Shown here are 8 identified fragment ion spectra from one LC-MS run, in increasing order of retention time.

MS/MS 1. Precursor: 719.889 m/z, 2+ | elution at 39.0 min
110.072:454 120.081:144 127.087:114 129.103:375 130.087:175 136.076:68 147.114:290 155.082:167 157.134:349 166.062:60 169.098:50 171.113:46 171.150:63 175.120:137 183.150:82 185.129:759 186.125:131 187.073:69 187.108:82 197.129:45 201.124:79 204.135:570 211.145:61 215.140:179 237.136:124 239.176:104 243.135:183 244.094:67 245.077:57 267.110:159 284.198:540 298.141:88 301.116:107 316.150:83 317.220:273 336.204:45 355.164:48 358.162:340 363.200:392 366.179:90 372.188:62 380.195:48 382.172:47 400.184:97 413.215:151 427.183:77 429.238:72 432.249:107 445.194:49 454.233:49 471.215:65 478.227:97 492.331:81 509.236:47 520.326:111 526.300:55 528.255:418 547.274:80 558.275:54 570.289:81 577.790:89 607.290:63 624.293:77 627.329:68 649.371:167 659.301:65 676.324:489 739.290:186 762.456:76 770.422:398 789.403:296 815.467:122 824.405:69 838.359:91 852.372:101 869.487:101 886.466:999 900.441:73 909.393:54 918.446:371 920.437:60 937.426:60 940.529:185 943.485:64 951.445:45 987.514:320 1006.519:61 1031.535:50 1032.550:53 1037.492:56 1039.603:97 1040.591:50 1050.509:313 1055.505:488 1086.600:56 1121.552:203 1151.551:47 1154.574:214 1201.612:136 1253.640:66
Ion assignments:
147.114 y(1)
413.215 y(3)
526.300 y(4)
770.422 y(6)
869.487 y(7)
940.529 y(8)
1039.603 y(9)
400.184 b(5)
570.289 b(7)
130.087 y(1)-NH3
382.172 b(5)-H2O
129.103 a(2)
186.125 a(3)
372.188 a(5)
110.072 immonium H
120.081 immonium F
Peptide: VGGGEVAVPFLHEK
Confidence: strong, 95%
Modifications: none | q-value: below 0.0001 | Observed mass: 1437.763 Da | Order taken from the database: V1-E5, P9-F10, H12-E13
Probably co-isolated: ALVVHELEDDLGK [z=2] - b(2) 185.129, y(2) 204.135, b(3) 284.198, y(3) 317.220, y(4) 432.249, b(5) 520.326, y(5) 547.274, b(6) 649.371, b(7) 762.456, y(7) 789.403, y(8) 918.446, b(9) 1006.519, y(9) 1055.505, b(10) 1121.552, y(10) 1154.574, y(11) 1253.640

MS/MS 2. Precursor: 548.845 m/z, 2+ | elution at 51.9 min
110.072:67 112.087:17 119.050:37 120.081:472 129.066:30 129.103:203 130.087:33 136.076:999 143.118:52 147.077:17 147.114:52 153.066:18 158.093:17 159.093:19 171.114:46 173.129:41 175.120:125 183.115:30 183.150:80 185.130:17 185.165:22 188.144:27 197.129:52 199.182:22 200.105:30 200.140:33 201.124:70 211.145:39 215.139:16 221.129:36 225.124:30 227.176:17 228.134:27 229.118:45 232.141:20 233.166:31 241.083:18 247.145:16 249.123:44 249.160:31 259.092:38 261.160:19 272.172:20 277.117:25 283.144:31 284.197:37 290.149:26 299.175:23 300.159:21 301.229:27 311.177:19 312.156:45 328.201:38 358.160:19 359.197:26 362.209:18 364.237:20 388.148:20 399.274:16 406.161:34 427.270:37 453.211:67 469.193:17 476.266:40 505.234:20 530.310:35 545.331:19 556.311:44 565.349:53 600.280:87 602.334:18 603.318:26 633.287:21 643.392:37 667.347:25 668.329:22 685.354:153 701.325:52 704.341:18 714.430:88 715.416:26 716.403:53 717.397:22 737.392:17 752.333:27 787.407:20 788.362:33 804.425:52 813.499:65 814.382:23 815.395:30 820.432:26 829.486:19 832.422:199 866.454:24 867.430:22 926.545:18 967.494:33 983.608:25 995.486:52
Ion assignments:
175.120 y(1)
530.310 y(4)
643.392 y(5)
714.430 y(6)
813.499 y(7)
983.608 y(9)
171.114 b(2)
284.197 b(3)
158.093 y(1)-NH3
143.118 a(2)
112.087 immonium R-NH3
Peptide: IGIVAILQNR
Confidence: strong, 90%
Modifications: none | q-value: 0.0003 | Observed mass: 1095.675 Da | Order taken from the database: L7-N9

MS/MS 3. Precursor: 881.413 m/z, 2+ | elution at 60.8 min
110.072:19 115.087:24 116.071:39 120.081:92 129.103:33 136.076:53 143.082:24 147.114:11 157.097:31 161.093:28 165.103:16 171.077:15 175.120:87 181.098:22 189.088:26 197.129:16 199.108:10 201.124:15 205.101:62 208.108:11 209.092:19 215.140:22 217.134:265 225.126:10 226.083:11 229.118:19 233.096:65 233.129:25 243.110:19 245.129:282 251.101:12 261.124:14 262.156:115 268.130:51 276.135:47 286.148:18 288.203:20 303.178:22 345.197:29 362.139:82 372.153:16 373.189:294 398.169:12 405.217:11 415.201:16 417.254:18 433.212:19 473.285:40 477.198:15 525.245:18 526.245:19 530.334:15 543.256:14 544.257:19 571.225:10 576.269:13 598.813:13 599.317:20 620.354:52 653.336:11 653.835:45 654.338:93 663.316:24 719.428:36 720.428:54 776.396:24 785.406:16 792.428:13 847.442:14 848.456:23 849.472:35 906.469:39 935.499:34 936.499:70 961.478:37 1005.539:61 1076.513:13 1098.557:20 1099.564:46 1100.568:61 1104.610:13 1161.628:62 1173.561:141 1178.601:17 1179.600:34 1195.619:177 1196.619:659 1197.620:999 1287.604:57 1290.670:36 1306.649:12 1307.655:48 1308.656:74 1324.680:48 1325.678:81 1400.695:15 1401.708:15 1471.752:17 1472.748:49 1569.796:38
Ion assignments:
175.120 y(1)
288.203 y(2)
847.442 y(7)
961.478 y(8)
1076.513 y(9)
1173.561 y(10)
1287.604 y(11)
1400.695 y(12)
233.096 b(2)
362.139 b(3)
205.101 a(2)
1401.708 y(12) 13C
Peptide: TMEINPDNGIMEELR
Confidence: strong, 90%
Modifications: none | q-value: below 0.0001 | Observed mass: 1760.811 Da | Order taken from the database: T1-M2, G9-E13
Probably co-isolated: VENQEGVVNFDEILR [z=2] - b(2) 229.118, y(4) 530.334, y(6) 792.428, y(7) 906.469, y(8) 1005.539, y(9) 1104.610, y(10) 1161.628, y(11) 1290.670

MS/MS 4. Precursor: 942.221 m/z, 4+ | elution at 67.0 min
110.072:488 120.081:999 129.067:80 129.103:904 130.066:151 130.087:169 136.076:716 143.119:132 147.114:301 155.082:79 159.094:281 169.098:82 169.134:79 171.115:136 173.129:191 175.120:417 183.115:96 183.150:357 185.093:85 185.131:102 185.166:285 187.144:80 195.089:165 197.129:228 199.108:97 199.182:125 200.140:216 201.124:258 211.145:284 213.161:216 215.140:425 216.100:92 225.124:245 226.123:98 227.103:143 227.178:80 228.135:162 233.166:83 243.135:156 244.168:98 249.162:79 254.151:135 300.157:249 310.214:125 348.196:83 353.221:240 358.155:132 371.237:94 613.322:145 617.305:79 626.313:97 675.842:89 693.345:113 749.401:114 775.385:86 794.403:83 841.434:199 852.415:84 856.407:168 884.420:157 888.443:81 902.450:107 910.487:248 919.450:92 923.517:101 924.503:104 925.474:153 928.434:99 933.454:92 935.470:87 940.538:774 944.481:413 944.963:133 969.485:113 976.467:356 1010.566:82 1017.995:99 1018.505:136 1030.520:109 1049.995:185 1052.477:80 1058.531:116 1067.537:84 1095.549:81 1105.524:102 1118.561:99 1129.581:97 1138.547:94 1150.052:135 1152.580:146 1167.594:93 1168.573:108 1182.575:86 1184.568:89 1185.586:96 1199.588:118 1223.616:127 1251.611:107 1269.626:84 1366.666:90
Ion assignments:
147.114 y(1)
1095.549 y(9)
1152.580 y(10)
1223.616 y(11)
884.420 y(15)++
976.467 y(17)++
1049.995 y(18)++
1150.052 y(20)++
1199.588 y(21)++
213.161 b(2)
613.322 b(6)
841.434 b(8)
1067.537 b(10)
1168.573 b(11)
1269.626 b(12)
129.103 y(1)-H2O
130.087 y(1)-NH3
200.140 y(2)-H2O
201.124 y(2)-NH3
852.415 y(15)-CH4SO++
1017.995 y(18)-CH4SO++
1167.594 y(21)-CH4SO++
1251.611 b(12)-H2O
185.166 a(2)
110.072 immonium H
120.081 immonium F
136.076 immonium Y
159.094 immonium W
1018.505 y(18)-CH4SO++ 13C
Peptide: VLEDGVLDPETTVVSIFPSPM(ox)HYAGPTEVQWHAK
Confidence: strong, 90%
Modifications: oxidation on M21 | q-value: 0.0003 | Observed mass: 3764.855 Da | Order taken from the database: V1-L2, E3-V6, L7-D8, P9-E10, S15-I16, P18-S19, P20-Y23, P26-A33

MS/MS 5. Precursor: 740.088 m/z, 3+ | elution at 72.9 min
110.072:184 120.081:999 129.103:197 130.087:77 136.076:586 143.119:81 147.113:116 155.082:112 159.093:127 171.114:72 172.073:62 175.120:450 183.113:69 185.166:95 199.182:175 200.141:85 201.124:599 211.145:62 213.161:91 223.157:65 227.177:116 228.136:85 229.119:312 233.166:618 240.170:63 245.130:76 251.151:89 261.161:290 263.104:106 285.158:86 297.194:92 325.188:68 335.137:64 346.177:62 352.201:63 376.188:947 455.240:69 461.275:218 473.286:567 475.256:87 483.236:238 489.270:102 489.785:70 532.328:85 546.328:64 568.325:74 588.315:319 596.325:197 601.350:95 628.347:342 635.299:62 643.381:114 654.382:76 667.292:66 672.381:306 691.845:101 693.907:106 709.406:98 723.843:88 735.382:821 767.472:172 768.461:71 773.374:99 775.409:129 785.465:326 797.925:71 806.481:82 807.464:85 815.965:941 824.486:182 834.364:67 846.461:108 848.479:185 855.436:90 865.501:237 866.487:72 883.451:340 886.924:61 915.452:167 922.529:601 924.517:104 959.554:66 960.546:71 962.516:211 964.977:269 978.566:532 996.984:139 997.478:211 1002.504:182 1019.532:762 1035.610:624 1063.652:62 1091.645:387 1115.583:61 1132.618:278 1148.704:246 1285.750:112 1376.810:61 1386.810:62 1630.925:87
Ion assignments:
175.120 y(1)
601.350 y(6)
672.381 y(7)
785.465 y(8)
922.529 y(9)
1035.610 y(10)
1148.704 y(11)
1285.750 y(12)
643.381 y(12)++
1386.810 y(13)
693.907 y(13)++
1630.925 y(15)
815.965 y(15)++
865.501 y(16)++
261.161 b(2)
376.188 b(3)
489.270 b(4)
233.166 a(2)
461.275 a(4)
228.136 internal-AGV
346.177 internal-PFT
352.201 internal-THI
475.256 internal-FDIV
483.236 internal-PFTH
596.325 internal-PFTHI
709.406 internal-PFTHIL
110.072 immonium H
120.081 immonium F
Peptide: LFDIVPFTHILHLAAQAGVR
Confidence: very strong, 98%
Modifications: none | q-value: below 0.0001 | Observed mass: 2217.242 Da | Order taken from the database: L1-F2, P6-F7, A15-V19

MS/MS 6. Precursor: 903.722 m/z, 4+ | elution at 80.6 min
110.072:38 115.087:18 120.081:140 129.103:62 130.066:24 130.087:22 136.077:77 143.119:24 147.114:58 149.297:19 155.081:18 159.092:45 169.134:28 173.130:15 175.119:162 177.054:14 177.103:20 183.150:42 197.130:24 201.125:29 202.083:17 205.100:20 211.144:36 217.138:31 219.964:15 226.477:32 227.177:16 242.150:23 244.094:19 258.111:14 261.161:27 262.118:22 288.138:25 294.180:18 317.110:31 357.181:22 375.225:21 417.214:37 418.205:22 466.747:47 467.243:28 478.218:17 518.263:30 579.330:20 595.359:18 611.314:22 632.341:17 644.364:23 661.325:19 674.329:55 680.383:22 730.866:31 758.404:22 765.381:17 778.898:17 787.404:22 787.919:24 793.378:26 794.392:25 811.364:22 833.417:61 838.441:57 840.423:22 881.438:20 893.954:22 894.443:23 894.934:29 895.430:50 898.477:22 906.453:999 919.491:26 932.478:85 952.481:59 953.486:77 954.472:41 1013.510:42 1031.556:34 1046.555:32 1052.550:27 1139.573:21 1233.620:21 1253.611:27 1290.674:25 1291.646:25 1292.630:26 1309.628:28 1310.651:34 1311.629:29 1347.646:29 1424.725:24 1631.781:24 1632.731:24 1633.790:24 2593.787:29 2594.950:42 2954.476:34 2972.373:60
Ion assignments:
175.119 y(1)
579.330 y(5)
680.383 y(6)
838.441 y(8)
952.481 y(9)
1309.628 y(13)
833.417 b(8)
417.214 b(8)++
932.478 b(9)
466.747 b(9)++
1031.556 b(10)
1347.646 b(13)
674.329 b(13)++
730.866 b(14)++
787.404 b(15)++
1291.646 y(13)-H2O
1292.630 y(13)-NH3
1633.790 y(16)-NH3
881.438 y(17)-NH3++
778.898 b(15)-NH3++
242.150 internal-AAV
317.110 internal-SND
357.181 internal-QEV
518.263 internal-FLQE
110.072 immonium H
120.081 immonium F
136.077 immonium Y
Peptide: MHAHLTAAVVSNDILFLQEVIGNSVNGTTYAGLR
Confidence: strong, 90%
Modifications: none | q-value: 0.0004 | Observed mass: 3610.859 Da | Order taken from the database: M1-A8, S11-D13, F16-I21, G22-V25, G27-T28, Y30-L33

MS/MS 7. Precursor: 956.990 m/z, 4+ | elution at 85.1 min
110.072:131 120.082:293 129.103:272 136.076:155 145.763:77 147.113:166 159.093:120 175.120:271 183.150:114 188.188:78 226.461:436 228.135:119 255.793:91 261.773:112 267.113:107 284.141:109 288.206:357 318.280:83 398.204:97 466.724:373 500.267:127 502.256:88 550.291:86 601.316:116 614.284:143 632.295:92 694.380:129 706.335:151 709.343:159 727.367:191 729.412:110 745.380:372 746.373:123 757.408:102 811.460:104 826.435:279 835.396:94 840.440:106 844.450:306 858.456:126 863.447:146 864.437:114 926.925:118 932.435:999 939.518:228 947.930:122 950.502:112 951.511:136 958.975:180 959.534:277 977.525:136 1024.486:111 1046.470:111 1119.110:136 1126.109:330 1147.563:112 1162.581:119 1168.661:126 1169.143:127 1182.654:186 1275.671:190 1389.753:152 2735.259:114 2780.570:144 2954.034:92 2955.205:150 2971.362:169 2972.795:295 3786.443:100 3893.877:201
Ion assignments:
175.120 y(1)
288.206 y(2)
706.335 y(6)
835.396 y(7)
932.435 y(8)
466.724 y(8)++
1046.470 y(9)
950.502 b(7)
1162.581 b(9)
1275.671 b(10)
1126.109 b(19)++
1182.654 b(20)++
110.072 immonium H
120.082 immonium F
159.093 immonium W
Peptide: KLPWMFFPDIIPVGHPIFDIINSTNPETDSDLR
Confidence: strong, 90%
Modifications: none | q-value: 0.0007 | Observed mass: 3823.931 Da | Order taken from the database: K1-F7, P8-D9, I11-D19, I21-T24, T28-D31

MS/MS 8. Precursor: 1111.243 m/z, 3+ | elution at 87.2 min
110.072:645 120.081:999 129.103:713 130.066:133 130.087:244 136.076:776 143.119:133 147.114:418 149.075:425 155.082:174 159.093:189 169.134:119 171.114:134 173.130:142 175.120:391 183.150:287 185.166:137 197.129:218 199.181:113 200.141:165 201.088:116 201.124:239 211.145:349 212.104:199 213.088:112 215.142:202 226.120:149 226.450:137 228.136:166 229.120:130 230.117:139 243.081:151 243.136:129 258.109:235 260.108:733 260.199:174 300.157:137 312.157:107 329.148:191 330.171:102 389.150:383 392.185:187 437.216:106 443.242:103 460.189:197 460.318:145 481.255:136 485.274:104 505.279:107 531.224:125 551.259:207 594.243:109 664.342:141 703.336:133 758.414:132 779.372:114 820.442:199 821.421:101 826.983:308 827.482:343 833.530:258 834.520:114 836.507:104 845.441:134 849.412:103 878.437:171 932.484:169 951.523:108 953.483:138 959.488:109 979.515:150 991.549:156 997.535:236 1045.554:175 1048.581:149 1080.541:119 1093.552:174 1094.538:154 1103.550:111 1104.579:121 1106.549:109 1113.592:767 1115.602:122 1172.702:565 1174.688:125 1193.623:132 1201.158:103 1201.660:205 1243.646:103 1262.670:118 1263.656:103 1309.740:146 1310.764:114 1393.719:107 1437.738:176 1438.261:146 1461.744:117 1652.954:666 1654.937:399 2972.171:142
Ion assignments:
147.114 y(1)
260.199 y(2)
460.318 y(4)
833.530 y(7)
1172.702 y(10)
1309.740 y(11)
1652.954 y(14)
826.983 y(14)++
991.549 y(17)++
260.108 b(2)
389.150 b(3)
460.189 b(4)
531.224 b(5)
1080.541 b(19)++
129.103 y(1)-H2O
130.087 y(1)-NH3
243.081 b(2)-NH3
258.109 internal-AAD
312.157 internal-IDT-H2O
329.148 internal-QEA
330.171 internal-IDT
392.185 internal-LDY
481.255 internal-PVFH
110.072 immonium H
120.081 immonium F
136.076 immonium Y
827.482 y(14)++ 13C
Peptide: MQEAADSLDYIIDTIPVFHPLEPYISLLK
Confidence: strong, 90%
Modifications: none | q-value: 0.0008 | Observed mass: 3330.707 Da | Order taken from the database: M1-Q2, D6-I12, D13-I15, P16-F18, P20-E22, P23-I25, S26-L27

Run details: The digest was prepared with trypsin. Which fragmentation method? HCD.